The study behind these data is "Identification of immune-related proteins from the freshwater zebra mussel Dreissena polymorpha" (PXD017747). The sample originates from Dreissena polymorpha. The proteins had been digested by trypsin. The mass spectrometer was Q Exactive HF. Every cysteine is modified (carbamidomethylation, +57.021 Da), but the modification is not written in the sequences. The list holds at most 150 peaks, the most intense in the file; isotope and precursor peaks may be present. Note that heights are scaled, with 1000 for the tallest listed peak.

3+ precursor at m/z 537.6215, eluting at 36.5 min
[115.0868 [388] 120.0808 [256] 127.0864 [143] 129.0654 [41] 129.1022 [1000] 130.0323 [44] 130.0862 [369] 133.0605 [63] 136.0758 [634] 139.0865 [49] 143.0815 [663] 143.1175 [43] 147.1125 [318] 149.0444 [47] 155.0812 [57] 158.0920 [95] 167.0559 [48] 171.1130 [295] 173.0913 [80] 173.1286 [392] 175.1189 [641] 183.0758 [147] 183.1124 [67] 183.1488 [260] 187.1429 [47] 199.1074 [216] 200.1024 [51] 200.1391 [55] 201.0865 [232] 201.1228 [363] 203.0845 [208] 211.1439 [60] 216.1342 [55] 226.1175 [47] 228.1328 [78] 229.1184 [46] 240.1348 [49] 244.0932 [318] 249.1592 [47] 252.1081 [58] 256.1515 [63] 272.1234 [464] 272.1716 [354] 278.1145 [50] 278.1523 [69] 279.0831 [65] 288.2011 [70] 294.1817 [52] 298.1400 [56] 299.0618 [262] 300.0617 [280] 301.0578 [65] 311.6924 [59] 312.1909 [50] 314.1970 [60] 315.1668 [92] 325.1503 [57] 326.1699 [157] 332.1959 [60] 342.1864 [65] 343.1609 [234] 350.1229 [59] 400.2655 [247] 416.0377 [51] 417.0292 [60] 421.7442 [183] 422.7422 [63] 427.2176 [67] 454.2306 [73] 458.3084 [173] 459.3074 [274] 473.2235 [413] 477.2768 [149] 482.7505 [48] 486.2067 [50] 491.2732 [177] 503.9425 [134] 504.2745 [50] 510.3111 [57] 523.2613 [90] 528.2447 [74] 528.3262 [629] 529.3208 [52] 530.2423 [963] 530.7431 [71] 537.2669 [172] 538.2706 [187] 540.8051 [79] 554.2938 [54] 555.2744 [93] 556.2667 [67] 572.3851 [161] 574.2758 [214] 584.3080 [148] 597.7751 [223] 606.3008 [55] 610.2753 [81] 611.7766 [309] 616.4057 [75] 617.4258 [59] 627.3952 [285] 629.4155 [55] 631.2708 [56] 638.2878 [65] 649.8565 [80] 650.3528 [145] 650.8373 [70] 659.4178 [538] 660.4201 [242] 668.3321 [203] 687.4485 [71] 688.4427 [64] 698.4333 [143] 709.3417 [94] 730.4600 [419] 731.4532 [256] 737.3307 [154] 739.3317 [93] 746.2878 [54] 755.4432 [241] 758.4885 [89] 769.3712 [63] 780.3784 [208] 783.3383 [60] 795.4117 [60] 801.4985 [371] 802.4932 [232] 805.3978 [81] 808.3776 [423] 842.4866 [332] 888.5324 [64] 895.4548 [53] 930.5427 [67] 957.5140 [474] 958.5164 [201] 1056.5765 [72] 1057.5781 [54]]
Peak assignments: {"175.1189": "y_1 +R", "272.1716": "y_2 +P", "400.2655": "y_3 +K", "528.3262": "y_4 +Q", "627.3952": "y_5 +V", "314.1970": "y_5(2+)", "698.4333": "y_6 +A", "755.4432": "y_7 +G", "842.4866": "y_8 +S", "421.7442": "y_8(2+)", "957.5140": "y_9 +D", "1056.5765": "y_10 +V", "199.1074": "b_2 +TP", "427.2176": "b_4 +LD", "555.2744": "b_5 +Q", "769.3712": "b_7 +VD", "158.0920": "y_1-NH3", "510.3111": "y_4-H2O", "256.1515": "y_4-NH3(2+)", "584.3080": "y_11-NH3(2+)", "294.1817": "b_3-H2O", "171.1130": "a_2", "228.1328": "internal GAV", "315.1668": "internal SGAV", "326.1699": "internal PLD", "343.1609": "internal DQV", "454.2306": "internal PLDQ", "958.5164": "y_9+i", "1057.5781": "y_10+i"}
Peptide call: TPLDQVDSGAVQKPR
Probability correct: 0.99
Other possibilities: n/a
Modifications: none
Monoisotopic mass: 1609.8424 Da
Mass error: +0.2 ppm
Bond coverage: 12 of 14
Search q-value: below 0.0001
Protein: Chromo domain-containing protein (DPMN_174104, A0A9D4IIA1)
Protein positions: 176-190
Protein's organism: Dreissena polymorpha
Residues whose order the peaks leave open: T1-P2, L3-D4
Probable second peptide in the scan: RNAMTYAHNYLMK/3 at m/z 538.26, with y_1 147.1125, y_2 278.1523, b_3 342.1864, b_5 574.2758, y_6 805.3978, b_7 808.3776